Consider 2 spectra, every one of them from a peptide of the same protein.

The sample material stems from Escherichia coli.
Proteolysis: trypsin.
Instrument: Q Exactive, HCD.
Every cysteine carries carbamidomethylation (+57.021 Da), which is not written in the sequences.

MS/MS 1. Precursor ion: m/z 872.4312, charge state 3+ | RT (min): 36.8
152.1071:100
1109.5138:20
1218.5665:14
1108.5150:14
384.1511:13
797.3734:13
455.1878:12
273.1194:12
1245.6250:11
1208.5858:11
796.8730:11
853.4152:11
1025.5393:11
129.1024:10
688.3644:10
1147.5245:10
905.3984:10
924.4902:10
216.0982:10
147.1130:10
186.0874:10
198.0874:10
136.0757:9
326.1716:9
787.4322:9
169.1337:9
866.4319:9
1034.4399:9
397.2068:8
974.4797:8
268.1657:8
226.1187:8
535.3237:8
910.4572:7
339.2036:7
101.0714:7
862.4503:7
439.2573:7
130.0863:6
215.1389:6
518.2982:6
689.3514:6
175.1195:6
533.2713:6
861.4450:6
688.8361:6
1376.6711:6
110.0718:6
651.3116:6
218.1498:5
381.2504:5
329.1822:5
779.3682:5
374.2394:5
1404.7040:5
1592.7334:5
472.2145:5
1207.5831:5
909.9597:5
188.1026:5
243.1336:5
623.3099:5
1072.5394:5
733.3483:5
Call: QSGQAK[+68.0262]EILSEMGYTHVENAGGLK
Match confidence: secure
Close rivals: none found
Annotated peaks:
384.1511 b4-NH3
797.3734 b7
455.1878 b5-NH3
273.1194 b3
1245.6250 y12
796.8730 y15 2+
853.4152 y16 2+
1025.5393 y10
129.1024 y1-H2O
688.3644 y7
924.4902 y9
216.0982 b2
147.1130 y1
186.0874 GQ internal
198.0874 b2-H2O
136.0757 imm. Y
326.1716 K[+68.0262]E internal
787.4322 y8
866.4319 p-H2O 3+
397.2068 AK[+68.0262]E internal
974.4797 y18 2+
268.1657 AK[+68.0262] internal
910.4572 b8
101.0714 a1
439.2573 K[+68.0262]EI internal
130.0863 y1-NH3
215.1389 EI-CO internal
688.8361 y13 2+
1376.6711 y13
110.0718 imm. H
651.3116 b6-NH3
779.3682 b7-H2O
374.2394 y4
1592.7334 y15
472.2145 b5
909.9597 y17 2+
188.1026 a2
243.1336 EI internal
623.3099 y12 2+
1072.5394 y19 2+

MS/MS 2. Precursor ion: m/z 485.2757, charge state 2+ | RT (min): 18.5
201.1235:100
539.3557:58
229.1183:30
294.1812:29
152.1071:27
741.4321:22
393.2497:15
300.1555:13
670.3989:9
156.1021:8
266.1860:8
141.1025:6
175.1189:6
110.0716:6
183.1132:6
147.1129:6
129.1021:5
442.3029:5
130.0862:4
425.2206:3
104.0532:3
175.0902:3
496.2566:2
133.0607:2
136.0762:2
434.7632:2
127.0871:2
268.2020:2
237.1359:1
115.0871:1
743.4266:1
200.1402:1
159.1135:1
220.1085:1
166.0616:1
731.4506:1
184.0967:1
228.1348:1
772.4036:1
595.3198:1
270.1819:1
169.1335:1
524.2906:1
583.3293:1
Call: DIAMPK[+68.0262]VK
Match confidence: secure
Close rivals: none found
Annotated peaks:
201.1235 a2
539.3557 y4
229.1183 b2
294.1812 PK[+68.0262] internal
741.4321 y6
393.2497 PK[+68.0262]V internal
300.1555 b3
670.3989 y5
266.1860 PK[+68.0262]-CO internal
147.1129 y1
129.1021 y1-H2O
442.3029 y3
130.0862 y1-NH3
425.2206 MPK[+68.0262] internal
104.0532 imm. M
496.2566 AMPK[+68.0262] internal
270.1819 y4 2+
524.2906 MPK[+68.0262]V internal

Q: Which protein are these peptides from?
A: Thiosulfate sulfurtransferase PspE (pspE, P23857).

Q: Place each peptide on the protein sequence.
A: QSGQAKEILSEMGYTHVENAGGLK (72-95), DIAMPKVK (96-103).

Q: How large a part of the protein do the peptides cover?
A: Sequence coverage is 31% (32 of 104 residues).